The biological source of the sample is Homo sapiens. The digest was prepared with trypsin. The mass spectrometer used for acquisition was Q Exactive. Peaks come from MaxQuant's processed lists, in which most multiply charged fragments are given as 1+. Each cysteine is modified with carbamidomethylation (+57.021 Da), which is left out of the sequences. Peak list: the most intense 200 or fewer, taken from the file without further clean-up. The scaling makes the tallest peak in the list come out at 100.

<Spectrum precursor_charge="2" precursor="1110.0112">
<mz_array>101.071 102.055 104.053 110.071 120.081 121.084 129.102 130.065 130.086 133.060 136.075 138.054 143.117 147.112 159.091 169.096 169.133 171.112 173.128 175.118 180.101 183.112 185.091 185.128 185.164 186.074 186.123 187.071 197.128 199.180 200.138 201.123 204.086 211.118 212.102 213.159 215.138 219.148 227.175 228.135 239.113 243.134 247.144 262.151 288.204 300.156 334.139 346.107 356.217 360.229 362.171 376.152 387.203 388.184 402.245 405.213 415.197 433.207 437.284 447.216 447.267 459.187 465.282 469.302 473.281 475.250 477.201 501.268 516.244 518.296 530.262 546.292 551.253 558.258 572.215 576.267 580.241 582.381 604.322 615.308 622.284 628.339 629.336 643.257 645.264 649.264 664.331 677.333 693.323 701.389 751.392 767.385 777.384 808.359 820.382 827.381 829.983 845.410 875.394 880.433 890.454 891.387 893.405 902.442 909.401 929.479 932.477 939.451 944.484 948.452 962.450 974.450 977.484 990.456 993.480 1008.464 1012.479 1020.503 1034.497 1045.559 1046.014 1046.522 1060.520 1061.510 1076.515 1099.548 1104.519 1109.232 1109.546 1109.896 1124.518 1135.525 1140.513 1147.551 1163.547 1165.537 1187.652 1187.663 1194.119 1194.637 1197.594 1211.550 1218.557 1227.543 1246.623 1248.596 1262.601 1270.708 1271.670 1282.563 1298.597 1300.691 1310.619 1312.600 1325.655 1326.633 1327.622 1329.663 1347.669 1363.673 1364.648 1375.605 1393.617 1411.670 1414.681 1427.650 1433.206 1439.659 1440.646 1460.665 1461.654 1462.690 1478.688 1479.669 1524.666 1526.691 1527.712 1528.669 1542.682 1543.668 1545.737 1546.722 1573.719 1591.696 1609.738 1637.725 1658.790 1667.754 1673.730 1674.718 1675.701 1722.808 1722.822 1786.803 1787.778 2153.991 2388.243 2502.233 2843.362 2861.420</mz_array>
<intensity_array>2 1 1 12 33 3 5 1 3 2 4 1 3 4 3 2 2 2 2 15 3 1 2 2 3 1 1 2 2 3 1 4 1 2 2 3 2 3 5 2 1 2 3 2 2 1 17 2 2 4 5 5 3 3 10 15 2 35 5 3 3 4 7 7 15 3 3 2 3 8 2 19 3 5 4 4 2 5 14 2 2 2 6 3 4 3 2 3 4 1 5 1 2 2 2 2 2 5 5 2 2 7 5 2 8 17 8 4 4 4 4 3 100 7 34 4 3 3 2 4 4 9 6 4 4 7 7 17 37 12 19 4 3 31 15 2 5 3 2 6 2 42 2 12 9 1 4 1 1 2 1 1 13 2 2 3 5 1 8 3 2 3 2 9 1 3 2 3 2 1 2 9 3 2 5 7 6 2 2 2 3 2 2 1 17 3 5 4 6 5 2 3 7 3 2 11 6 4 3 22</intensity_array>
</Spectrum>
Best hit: ADFVLM[Oxidation]DTVSM[Oxidation]PEFMANLR
Confidence: high, 99%
PTMs: oxidation on M6 and oxidation on M11 | Formula: C96H151N23O31S3 | Calculated monoisotopic mass: 2218.0108 Da | Error: -1.4 ppm | Explained intensity: 50% | From protein: Unconventional myosin-Id (MYO1D, O94832) | Location: 12-30 | Protein's organism: Homo sapiens | Neutral mass: 2218.008 Da
Peak annotations:
ion	m/z
y8	977.484
y10	1211.550
b4	433.207
immonium F	120.081
y10-CH4SO	1147.551
y9	1124.518
b5	546.292
y14-CH4SO	1609.738
b3	334.139
y1	175.118
y4	473.281
a4	405.213
y5	604.322
y11	1310.619
y3	402.245
y12	1411.670
y11-CH4SO	1246.623
y13-CH4SO	1462.690
y12-CH4SO	1347.669
b8	909.401
a5	518.296
y13	1526.691
b9-H2O	990.456
b8-H2O	891.387
y9-CH4SO	1060.520
y13 13C	1527.712
y14	1673.730
b6-CH4SO	629.336
b8-CH4SO	845.410
int DFV	362.171
y14 13C	1674.718
int LM[Oxidation]D	376.152
y6	751.392
int FVL	360.229
b6	693.323
b9	1008.464
int TV	201.123
y9-CH4SO 13C	1061.510
y15	1786.803
y15-CH4SO	1722.808
int VL-CO	185.164
int VL	213.159
int FV-CO	219.148
int DFVL	475.250
int FV	247.144
int LM[Oxidation]DT	477.201
immonium F 13C	121.084
y15 13C	1787.778
y7	880.433
b7	808.359
y14 13C2	1675.701
b2	187.071
b4-H2O	415.197
int TV-CO	173.128
y2	288.204
int NL	228.135
int TV-H2O	183.112
immonium E	102.055
immonium M	104.053
int NL-CO	200.138